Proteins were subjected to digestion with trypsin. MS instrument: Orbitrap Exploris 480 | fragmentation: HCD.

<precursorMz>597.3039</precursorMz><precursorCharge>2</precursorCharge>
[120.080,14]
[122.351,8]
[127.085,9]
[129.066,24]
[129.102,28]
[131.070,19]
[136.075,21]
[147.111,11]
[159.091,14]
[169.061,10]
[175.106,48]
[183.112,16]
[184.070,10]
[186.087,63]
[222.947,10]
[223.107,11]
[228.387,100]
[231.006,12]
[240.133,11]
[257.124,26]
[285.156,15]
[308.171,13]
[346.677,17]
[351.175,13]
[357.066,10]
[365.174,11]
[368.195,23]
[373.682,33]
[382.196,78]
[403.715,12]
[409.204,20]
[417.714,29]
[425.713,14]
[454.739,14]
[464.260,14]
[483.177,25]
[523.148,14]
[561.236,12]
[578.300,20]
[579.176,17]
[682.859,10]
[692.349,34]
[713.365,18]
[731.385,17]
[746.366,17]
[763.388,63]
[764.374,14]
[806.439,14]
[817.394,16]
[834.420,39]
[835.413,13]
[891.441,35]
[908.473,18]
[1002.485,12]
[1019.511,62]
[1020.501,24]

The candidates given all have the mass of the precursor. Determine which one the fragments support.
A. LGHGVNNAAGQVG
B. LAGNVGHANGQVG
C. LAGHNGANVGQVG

Candidate A: LGHGVNNAAGQVG. How many b and y ions match? 12 for A, 5 for B and 5 for C.

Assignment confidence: secure, 99%
Assignments: [(382.196, "b8^2"), (763.388, "b8"), (186.087, "NA internal"), (1019.511, "b11"), (175.106, "y2"), (834.420, "b9"), (891.441, "b10"), (692.349, "b7"), (373.682, "b8-NH3^2"), (417.714, "b9^2"), (257.124, "NAA internal"), (129.066, "AG internal"), (409.204, "b9-NH3^2"), (578.300, "b6"), (346.677, "b7^2"), (746.366, "b8-NH3"), (817.394, "b9-NH3"), (285.156, "y3-H2O"), (464.260, "b5"), (308.171, "b3"), (351.175, "GHGV internal"), (1002.485, "b11-NH3")]